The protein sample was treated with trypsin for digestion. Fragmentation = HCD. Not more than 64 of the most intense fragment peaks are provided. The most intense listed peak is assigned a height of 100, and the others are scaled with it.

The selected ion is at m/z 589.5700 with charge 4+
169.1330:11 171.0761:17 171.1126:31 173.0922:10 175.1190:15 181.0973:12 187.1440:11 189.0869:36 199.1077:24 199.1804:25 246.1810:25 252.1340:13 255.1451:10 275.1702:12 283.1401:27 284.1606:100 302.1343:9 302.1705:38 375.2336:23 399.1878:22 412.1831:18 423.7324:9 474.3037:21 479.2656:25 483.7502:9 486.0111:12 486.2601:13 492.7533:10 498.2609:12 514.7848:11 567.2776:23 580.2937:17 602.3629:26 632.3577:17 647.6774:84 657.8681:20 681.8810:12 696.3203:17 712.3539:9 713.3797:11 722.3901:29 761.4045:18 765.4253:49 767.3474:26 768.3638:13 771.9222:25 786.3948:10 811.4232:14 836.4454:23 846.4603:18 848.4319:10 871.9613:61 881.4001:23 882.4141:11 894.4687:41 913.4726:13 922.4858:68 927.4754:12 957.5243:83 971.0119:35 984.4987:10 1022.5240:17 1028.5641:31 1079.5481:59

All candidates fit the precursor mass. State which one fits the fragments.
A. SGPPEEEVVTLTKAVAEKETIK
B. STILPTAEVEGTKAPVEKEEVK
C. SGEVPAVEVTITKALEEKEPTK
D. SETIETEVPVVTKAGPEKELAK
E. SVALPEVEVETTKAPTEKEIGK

Choice B (STILPTAEVEGTKAPVEKEEVK). Matched b and y ion counts: 0 for A, 17 for B, 0 for C, 1 for D and 0 for E.

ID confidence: 99%
Annotation: 284.1606 b3-18, 647.6774 y18(3+), 957.5243 y8, 922.4858 y17(2+), 871.9613 y16(2+), 302.1705 b3, 189.0869 b2, 971.0119 y18(2+), 1028.5641 y9, 171.1126 internal-PT-28, 722.3901 y13(2+), 479.2656 y8(2+), 246.1810 y2, 771.9222 y14(2+), 199.1077 internal-PT, 836.4454 y15(2+), 399.1878 internal-PTAE, 657.8681 y12(2+), 761.4045 y6, 632.3577 y5, 171.0761 b2-18, 486.2601 y4-18, 913.4726 y17-18(2+), 181.0973 internal-PT-18, 713.3797 y13-18(2+), 514.7848 y9(2+), 173.0922 internal-TA, 712.3539 internal-PVEKEE, 302.1343 internal-TAE